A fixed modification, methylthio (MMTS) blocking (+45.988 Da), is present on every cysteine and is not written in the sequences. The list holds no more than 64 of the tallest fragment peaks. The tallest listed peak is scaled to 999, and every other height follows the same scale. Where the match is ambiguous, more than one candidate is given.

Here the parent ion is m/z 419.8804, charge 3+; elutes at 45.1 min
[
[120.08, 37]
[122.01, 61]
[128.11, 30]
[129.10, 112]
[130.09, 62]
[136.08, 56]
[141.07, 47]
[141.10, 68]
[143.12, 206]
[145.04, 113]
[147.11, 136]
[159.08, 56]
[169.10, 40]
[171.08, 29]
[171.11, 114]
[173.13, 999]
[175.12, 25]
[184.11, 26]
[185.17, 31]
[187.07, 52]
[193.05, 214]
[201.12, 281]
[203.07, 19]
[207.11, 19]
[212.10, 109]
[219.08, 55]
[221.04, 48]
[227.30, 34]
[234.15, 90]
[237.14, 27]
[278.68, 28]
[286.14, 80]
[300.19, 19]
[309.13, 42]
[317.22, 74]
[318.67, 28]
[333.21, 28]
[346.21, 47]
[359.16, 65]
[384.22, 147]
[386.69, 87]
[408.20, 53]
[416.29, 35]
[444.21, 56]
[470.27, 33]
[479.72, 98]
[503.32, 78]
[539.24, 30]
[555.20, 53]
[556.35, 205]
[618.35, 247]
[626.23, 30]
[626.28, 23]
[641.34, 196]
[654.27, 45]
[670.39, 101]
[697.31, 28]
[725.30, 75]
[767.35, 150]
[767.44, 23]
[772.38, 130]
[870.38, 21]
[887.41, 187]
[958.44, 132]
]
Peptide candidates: {"SLVADMGNHVSK": "99%"}
Mods: none
Elemental formula: C52H88N16O18S
Calculated mass: 1256.6183 Da
Error: +0.8 ppm
Cleavages seen: 9 of 11
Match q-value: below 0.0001
Order taken from the database: S1-L2, G7-N8
Matched peaks:
[
[120.08, 37] <unknown>
[122.01, 61] <unknown>
[128.11, 30] <unknown>
[129.10, 112] <y1-H2O>
[130.09, 62] <y1-NH3>
[136.08, 56] <unknown>
[141.07, 47] <unknown>
[141.10, 68] <unknown>
[143.12, 206] <int VA-CO>
[145.04, 113] <unknown>
[147.11, 136] <y1>
[159.08, 56] <int AD-CO>
[169.10, 40] <unknown>
[171.08, 29] <unknown>
[171.11, 114] <int VA>
[173.13, 999] <a2>
[175.12, 25] <unknown>
[184.11, 26] <unknown>
[185.17, 31] <unknown>
[187.07, 52] <int AD>
[193.05, 214] <unknown>
[201.12, 281] <b2>
[203.07, 19] <unknown>
[207.11, 19] <unknown>
[212.10, 109] <unknown>
[219.08, 55] <unknown>
[221.04, 48] <unknown>
[227.30, 34] <unknown>
[234.15, 90] <y2>
[237.14, 27] <int HV>
[278.68, 28] <unknown>
[286.14, 80] <int VAD>
[300.19, 19] <b3>
[309.13, 42] <int GNH>
[317.22, 74] <unknown>
[318.67, 28] <unknown>
[333.21, 28] <y3>
[346.21, 47] <unknown>
[359.16, 65] <unknown>
[384.22, 147] <unknown>
[386.69, 87] <y7(2+)>
[408.20, 53] <int GNHV>
[416.29, 35] <unknown>
[444.21, 56] <y8(2+)>
[470.27, 33] <y4>
[479.72, 98] <y9(2+)>
[503.32, 78] <unknown>
[539.24, 30] <unknown>
[555.20, 53] <unknown>
[556.35, 205] <unknown>
[618.35, 247] <unknown>
[626.23, 30] <unknown>
[626.28, 23] <unknown>
[641.34, 196] <y6>
[654.27, 45] <unknown>
[670.39, 101] <unknown>
[697.31, 28] <unknown>
[725.30, 75] <unknown>
[767.35, 150] <unknown>
[767.44, 23] <unknown>
[772.38, 130] <y7>
[870.38, 21] <y8-NH3>
[887.41, 187] <y8>
[958.44, 132] <y9>
]

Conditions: Sample source (organism): Arabidopsis thaliana. Conditions of this sample: strain: Col-0; material: seedlings, 7-day-old; extract: streptavidin pull-down of biotinylated proteins, on-bead trypsin digest. Cleaved with trypsin. For these measurements the instrument was Orbitrap Exploris 480 and fragmentation was done by HCD.